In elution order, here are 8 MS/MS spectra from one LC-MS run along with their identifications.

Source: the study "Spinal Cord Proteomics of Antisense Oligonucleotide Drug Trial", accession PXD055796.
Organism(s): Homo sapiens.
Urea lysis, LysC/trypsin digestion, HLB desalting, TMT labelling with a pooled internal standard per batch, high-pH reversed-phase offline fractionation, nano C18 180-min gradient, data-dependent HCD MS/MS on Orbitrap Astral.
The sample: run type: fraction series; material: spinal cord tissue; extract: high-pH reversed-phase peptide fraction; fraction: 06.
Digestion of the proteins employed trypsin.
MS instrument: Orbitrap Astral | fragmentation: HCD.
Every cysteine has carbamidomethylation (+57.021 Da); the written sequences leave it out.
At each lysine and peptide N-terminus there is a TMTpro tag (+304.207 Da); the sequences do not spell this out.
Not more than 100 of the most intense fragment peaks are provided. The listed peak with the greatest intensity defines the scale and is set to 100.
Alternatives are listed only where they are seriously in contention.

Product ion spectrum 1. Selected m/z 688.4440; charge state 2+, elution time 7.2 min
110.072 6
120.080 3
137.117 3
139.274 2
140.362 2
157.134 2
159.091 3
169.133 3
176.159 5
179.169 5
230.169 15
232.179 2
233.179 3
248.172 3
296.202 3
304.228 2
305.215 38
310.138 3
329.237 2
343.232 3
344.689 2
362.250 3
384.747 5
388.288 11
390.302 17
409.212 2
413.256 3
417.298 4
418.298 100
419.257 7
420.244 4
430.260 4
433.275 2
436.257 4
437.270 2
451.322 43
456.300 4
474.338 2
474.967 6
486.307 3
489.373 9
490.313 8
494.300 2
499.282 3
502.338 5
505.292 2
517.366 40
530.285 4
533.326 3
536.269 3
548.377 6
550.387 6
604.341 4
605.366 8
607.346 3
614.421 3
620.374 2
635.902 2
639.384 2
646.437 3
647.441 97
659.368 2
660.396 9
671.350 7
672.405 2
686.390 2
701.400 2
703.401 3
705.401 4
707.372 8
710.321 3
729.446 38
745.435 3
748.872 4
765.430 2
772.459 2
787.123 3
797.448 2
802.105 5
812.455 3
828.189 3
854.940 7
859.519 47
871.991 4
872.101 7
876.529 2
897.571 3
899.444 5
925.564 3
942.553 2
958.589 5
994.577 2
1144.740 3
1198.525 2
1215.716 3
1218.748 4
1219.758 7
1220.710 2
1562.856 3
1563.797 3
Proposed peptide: LVPDPVK (95%)
Modifications: only the fixed ones
Mass error: +0.2 ppm
Measured neutral mass: 1374.873 Da
Annotation: 305.215 tag ion; 310.138 internal PDP; 390.302 a1+; 418.298 b1+; 430.260 y5++; 451.322 y1+; 489.373 a2+; 517.366 b2+; 550.387 y2+; 614.421 b3+; 647.441 y3+; 729.446 b4+; 745.435 y4-NH3+; 859.519 y5+; 897.571 a6+; 925.564 b6+; 958.589 y6+

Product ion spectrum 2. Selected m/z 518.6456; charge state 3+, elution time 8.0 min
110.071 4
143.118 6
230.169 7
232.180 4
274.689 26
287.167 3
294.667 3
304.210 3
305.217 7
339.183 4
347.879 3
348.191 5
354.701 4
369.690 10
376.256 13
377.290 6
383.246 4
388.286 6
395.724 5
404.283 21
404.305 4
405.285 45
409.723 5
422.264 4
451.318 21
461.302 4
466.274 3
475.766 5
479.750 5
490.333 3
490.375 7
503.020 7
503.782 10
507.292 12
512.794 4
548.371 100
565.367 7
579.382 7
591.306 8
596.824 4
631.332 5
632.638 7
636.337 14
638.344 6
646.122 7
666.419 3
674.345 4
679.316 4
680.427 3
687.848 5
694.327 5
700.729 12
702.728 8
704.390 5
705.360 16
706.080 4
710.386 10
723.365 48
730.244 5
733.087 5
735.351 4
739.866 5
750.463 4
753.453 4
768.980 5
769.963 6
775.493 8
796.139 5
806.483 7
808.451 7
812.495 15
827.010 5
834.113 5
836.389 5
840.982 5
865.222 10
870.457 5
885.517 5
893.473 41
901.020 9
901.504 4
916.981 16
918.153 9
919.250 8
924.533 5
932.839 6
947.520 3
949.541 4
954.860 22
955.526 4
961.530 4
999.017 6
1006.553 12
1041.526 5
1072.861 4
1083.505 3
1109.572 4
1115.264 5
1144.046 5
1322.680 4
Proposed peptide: AMESIGLPK (99%)
Modifications: only the fixed ones
Mass error: +0.4 ppm
Measured neutral mass: 1552.915 Da
Annotation: 274.689 y2++; 451.318 y1+; 507.292 b2+; 548.371 y2+; 636.337 b3+; 705.360 b4-H2O+; 723.365 b4+; 893.473 b6+; 1006.553 b7+

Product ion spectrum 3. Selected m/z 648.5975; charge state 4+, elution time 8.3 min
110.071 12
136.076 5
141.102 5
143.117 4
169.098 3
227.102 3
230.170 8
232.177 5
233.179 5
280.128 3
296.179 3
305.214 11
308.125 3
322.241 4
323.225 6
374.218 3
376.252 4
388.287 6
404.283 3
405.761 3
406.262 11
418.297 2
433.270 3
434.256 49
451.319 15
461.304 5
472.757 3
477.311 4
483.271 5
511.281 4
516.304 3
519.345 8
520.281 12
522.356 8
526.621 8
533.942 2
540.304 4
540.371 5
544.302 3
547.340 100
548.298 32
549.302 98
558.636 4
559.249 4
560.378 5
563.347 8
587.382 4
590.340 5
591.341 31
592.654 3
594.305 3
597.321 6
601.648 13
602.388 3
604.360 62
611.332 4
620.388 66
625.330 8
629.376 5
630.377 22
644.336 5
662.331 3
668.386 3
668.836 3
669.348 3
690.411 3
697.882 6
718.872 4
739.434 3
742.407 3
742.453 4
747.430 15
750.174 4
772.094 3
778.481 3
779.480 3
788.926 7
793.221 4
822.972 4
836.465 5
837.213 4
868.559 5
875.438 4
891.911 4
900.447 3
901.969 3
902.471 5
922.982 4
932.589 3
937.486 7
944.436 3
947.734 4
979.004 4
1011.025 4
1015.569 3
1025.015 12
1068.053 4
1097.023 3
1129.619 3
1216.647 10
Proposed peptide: ASGAVGLSYGAHSNLCINQLVR (90%)
Modifications: only the fixed ones
Mass error: -0.1 ppm
Measured neutral mass: 2590.361 Da
Annotation: 110.071 immonium H; 136.076 immonium Y; 305.214 tag ion; 376.252 b1+; 563.347 a4+; 591.341 b4+; 629.376 y5+; 644.336 precursor-NH3++++; 668.836 y11-NH3++; 690.411 b5+; 742.453 y6+; 747.430 b6+; 902.471 y7+; 922.982 y16++; 1015.569 y8+; 1129.619 y9+; 1216.647 y10+

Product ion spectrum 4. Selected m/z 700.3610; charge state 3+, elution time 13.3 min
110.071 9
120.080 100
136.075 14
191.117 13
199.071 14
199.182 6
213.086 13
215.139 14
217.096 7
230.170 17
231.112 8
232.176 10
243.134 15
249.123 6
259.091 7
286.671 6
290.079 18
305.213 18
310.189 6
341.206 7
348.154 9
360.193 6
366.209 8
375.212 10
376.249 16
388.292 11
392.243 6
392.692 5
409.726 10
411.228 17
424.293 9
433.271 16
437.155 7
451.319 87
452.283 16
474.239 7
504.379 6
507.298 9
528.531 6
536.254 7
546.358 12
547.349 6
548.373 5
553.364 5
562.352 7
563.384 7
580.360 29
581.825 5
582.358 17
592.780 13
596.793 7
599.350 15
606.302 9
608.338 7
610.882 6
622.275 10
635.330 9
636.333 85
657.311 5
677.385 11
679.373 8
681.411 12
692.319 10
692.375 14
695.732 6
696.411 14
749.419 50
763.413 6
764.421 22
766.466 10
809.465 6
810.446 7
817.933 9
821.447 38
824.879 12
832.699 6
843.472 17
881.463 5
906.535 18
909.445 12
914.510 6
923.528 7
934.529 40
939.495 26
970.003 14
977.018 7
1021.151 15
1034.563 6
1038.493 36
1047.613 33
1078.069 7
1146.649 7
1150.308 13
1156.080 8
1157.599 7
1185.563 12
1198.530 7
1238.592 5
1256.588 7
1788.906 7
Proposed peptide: AMELCEFAFNMK (99%)
Modifications: only the fixed ones
Mass error: +3.1 ppm
Measured neutral mass: 2098.061 Da
Annotation: 120.080 immonium F; 305.213 tag ion; 348.154 internal EFA; 376.249 b1+; 451.319 y1+; 507.298 b2+; 582.358 y2+; 608.338 a3+; 636.333 b3+; 679.373 y3-NH3+; 696.411 y3+; 749.419 b4+; 843.472 y4+; 909.445 b5+; 914.510 y5+; 1038.493 b6+; 1185.563 b7+; 1238.592 b8-H2O+; 1256.588 b8+

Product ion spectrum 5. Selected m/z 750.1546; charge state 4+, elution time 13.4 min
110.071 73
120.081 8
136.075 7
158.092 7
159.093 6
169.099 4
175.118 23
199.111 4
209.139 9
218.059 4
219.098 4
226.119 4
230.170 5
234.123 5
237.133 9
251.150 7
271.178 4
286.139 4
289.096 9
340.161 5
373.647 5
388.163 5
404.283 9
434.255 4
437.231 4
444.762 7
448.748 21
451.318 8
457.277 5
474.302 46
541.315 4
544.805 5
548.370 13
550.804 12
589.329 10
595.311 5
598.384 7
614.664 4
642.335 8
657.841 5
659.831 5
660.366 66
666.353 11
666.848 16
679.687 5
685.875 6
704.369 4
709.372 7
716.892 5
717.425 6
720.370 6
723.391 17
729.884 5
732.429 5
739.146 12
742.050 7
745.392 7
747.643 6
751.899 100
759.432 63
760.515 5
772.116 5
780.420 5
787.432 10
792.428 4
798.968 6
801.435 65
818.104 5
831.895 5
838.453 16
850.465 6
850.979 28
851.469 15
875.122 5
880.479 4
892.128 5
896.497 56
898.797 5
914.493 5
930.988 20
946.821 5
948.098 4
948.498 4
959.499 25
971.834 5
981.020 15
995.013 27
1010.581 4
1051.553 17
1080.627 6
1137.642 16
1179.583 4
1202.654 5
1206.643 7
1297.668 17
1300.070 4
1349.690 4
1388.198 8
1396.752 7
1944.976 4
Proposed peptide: VQAERPDTMLGVVCGALHVADVSLR (99%)
Modifications: only the fixed ones
Mass error: +1.1 ppm
Measured neutral mass: 2996.589 Da
Annotation: 110.071 immonium H; 158.092 y1-NH3+; 175.118 y1+; 209.139 internal HV-CO; 218.059 internal CG; 237.133 internal HV; 251.150 internal LH; 271.178 y2-NH3+; 286.139 internal VAD; 289.096 internal CGA; 388.163 internal VCGA; 404.283 b1+; 444.762 b5++; 448.748 y8++; 457.277 y4-NH3+; 474.302 y4+; 550.804 b7++; 589.329 y5+; 657.841 b9-H2O++; 660.366 y6+; 666.848 b9++; 723.391 b10++; 732.429 b4+; 751.899 b11++; 759.432 y7+; 792.428 b12-H2O++; 801.435 b12++; 850.979 b13++; 875.122 b22+++; 896.497 y8+; 930.988 b14++; 959.499 b15++; 995.013 b16++; 1051.553 b17++; 1080.627 y10+; 1137.642 y11+; 1297.668 y12+; 1396.752 y13+

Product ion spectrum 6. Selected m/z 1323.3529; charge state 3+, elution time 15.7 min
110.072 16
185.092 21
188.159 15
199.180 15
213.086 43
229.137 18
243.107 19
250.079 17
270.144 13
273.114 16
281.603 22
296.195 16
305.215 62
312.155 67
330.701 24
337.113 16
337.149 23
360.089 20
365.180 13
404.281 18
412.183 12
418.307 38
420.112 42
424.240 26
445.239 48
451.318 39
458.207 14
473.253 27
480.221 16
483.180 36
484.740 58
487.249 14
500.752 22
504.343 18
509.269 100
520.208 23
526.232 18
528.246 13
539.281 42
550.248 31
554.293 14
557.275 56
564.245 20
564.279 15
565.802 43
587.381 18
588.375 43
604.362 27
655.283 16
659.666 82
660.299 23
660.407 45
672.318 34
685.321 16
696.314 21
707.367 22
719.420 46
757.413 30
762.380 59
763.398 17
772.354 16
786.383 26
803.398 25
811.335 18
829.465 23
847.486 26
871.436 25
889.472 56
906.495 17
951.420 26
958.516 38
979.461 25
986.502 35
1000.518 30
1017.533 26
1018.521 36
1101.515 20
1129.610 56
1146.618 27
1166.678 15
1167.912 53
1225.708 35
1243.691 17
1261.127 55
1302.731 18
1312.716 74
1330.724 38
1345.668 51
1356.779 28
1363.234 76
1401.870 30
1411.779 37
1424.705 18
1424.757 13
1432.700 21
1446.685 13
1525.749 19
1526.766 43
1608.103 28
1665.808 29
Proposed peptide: LNQNDQLLSVPDVINCLTTTYDGLEQMHK (90%)
Modifications: only the fixed ones
Mass error: +1.3 ppm
Measured neutral mass: 3967.037 Da
Annotation: 110.072 immonium H; 305.215 tag ion; 312.155 internal VPD; 424.240 y4++; 451.318 y1+; 504.343 a2+; 539.281 internal PDVIN; 588.375 y2+; 660.407 b3+; 719.420 y3+; 757.413 b4-NH3+; 763.398 y10++; 829.465 y4-H2O+; 847.486 y4+; 889.472 b5+; 958.516 y5-H2O+; 1000.518 b6-NH3+; 1017.533 b6+; 1129.610 y7-NH3+; 1146.618 y7+; 1225.708 b8-H2O+; 1243.691 b8+; 1261.127 y19-H2O++; 1302.731 a9+; 1312.716 b9-H2O+; 1330.724 b9+; 1411.779 b10-H2O+; 1424.705 y9+; 1525.749 y10+

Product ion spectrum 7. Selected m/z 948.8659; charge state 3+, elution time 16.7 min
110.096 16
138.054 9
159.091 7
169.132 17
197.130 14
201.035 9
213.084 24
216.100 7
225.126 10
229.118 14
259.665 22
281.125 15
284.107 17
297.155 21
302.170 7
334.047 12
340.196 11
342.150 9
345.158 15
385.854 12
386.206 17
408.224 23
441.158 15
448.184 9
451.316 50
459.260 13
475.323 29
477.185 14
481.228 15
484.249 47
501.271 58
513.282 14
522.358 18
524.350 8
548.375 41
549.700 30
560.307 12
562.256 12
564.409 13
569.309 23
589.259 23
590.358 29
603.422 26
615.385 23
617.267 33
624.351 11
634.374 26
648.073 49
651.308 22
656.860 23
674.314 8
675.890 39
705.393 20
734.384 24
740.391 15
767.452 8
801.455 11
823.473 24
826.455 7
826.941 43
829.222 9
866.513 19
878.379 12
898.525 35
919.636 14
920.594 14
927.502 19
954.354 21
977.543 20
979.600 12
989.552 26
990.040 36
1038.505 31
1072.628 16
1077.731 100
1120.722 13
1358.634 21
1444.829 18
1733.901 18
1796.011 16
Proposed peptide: WVDPNSPVLLEDPVLCALAK (90%)
Modifications: only the fixed ones
Mass error: +0.2 ppm
Measured neutral mass: 2843.576 Da
Annotation: 159.091 immonium W; 451.316 y1+; 522.358 y2+; 590.358 b2+; 705.393 b3+; 823.473 y12++; 866.513 y5+; 979.600 y6+

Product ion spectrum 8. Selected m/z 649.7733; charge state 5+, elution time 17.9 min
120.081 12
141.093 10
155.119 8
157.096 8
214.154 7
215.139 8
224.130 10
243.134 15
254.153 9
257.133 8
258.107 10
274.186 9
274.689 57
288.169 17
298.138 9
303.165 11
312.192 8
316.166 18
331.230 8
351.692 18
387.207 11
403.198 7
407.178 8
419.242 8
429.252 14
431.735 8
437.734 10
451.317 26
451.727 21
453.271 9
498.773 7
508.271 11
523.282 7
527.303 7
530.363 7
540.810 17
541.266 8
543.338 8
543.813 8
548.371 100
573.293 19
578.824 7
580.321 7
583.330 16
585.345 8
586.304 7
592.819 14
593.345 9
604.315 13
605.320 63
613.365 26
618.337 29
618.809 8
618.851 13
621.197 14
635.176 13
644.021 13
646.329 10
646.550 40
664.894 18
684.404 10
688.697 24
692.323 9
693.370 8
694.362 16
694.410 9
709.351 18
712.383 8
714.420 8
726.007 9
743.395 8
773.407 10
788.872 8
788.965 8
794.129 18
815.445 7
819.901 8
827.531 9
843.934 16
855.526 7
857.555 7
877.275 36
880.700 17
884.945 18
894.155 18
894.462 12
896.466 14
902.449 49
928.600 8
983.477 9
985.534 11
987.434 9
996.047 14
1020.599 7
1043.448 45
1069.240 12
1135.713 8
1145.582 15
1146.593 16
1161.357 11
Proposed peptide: NADPAELEQIVLSPAFILAAESLPK (90%)
Modifications: only the fixed ones
Mass error: +1.5 ppm
Measured neutral mass: 3243.830 Da
Annotation: 120.081 immonium F; 274.689 y2++; 298.138 internal PAE; 316.166 internal PAF; 331.230 y3++; 403.198 internal SPAF; 451.317 y1+; 530.363 y2-H2O+; 548.371 y2+; 605.320 b3+; 613.365 internal PAFILA; 773.407 b5+; 902.449 b6+